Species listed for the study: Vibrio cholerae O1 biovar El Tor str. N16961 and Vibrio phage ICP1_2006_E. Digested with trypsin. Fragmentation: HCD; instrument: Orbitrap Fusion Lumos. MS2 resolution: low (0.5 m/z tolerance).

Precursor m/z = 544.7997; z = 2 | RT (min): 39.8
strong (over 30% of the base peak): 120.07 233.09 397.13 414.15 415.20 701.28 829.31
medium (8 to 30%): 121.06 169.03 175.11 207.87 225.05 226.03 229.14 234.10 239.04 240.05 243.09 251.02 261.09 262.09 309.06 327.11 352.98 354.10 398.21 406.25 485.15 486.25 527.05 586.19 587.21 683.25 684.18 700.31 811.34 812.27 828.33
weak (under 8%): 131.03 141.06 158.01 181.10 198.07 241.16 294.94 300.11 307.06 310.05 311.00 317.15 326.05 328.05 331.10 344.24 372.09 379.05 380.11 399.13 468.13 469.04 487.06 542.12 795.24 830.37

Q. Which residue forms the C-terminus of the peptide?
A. Residue: arginine (R).

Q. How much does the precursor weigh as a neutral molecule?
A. 1087.585 Da = 2 × (m/z − 1.00728).

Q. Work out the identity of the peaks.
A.
158.01  y1-NH3
175.11  y1
233.09  a2
243.09  b2-H2O
261.09  b2
300.11  y3-NH3
317.15  y3
372.09  b3-NH3
397.13  y4-NH3
414.15  y4
468.13  y5-NH3
485.15  y5 or b4-H2O
586.19  y6 or b5-H2O
587.21  b5-NH3
683.25  y7-NH3
700.31  y7
811.34  y8-NH3
828.33  y8

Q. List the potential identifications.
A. FLQNTAPAAR
Est. probability: 0.99
Lower-ranked matches: n/a

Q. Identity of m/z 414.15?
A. That's y4 at m/z 414.15, in other words the last 4 residues (PAAR), charge 1+.

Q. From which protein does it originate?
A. Conserved structural protein (ORF84, F1D1A6, Vibrio phage), residues 299 to 308.